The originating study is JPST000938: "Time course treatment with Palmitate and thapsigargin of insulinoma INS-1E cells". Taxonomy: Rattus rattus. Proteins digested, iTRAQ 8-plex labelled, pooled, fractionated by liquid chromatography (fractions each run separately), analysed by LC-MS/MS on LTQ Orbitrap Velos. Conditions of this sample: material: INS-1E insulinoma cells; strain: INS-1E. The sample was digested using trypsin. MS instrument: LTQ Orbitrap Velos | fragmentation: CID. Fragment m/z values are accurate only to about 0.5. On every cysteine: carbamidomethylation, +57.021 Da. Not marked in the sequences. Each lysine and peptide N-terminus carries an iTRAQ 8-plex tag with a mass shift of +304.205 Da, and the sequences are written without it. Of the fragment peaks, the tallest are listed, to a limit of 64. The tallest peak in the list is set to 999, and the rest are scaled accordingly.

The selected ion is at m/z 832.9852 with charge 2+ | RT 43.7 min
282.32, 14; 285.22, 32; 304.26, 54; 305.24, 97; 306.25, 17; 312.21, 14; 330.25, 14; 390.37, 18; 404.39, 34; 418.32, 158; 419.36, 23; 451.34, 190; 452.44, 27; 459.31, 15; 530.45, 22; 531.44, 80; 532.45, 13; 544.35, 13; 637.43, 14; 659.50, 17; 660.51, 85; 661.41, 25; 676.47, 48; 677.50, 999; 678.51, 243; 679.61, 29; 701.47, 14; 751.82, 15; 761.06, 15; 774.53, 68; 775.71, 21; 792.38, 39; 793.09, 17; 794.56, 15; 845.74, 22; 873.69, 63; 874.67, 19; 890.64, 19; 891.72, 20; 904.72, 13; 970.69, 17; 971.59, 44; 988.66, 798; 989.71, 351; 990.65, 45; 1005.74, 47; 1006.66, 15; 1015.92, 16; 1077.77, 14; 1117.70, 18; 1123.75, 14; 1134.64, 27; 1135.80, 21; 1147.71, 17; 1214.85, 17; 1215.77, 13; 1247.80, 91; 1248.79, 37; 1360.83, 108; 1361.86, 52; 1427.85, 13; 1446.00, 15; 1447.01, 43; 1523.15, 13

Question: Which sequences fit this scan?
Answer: LIENVDPEK, probability 99%

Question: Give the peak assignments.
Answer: 418.32 (b1); 419.36 (b1 iso1); 451.34 (y1); 452.44 (y1 iso1); 531.44 (b2); 532.45 (b2 iso1); 660.51 (b3); 661.41 (b3 iso1); 677.50 (y3); 678.51 (y3 iso1); 792.38 (y4); 873.69 (b5); 874.67 (b5 iso1); 971.59 (b6-NH3); 988.66 (b6); 989.71 (b6 iso1); 1005.74 (y6); 1006.66 (y6 iso1); 1134.64 (y7); 1135.80 (y7 iso1); 1247.80 (y8); 1248.79 (y8 iso1)